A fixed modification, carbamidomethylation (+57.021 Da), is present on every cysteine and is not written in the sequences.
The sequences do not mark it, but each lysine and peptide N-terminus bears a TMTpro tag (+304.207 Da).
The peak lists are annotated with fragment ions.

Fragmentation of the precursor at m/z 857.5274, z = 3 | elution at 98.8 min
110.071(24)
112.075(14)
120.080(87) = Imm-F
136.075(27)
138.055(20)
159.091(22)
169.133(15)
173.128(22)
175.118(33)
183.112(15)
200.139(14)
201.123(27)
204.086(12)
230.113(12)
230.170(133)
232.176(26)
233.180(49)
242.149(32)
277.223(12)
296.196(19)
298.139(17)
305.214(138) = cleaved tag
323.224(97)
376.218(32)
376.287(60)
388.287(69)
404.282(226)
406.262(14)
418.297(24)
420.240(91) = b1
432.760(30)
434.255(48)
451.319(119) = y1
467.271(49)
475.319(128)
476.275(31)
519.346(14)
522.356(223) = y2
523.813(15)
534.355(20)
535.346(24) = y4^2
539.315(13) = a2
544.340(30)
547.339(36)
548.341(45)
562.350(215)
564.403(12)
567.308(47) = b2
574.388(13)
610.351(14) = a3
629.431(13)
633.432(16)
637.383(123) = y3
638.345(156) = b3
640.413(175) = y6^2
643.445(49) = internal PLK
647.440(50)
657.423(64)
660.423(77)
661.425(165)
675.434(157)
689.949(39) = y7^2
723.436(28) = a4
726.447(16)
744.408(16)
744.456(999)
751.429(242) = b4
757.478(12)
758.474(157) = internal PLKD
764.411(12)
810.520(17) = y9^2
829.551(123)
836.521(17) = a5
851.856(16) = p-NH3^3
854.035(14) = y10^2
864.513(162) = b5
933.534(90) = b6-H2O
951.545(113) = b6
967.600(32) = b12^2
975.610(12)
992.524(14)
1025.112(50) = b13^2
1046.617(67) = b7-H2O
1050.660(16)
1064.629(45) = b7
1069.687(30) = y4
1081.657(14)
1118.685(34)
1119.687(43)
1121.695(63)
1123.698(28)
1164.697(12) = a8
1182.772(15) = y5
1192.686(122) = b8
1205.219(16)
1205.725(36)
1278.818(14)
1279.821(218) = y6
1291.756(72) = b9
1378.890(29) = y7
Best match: DFALLSLQVPLKDAK (prob. 0.99)
Elemental formula: C101[13C]21H203N21[15N]6O31; Mass error: -2.4 ppm; Matched intensity: 43%; Bonds covered: 14 of 14; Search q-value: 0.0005; Neutral mass: 2569.560 Da; Residues the ladder does not order: none

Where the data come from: Taxon: Homo sapiens. Proteolytic enzyme: trypsin. The fragmentation method was HCD, and the measurements were made on Orbitrap Exploris 480.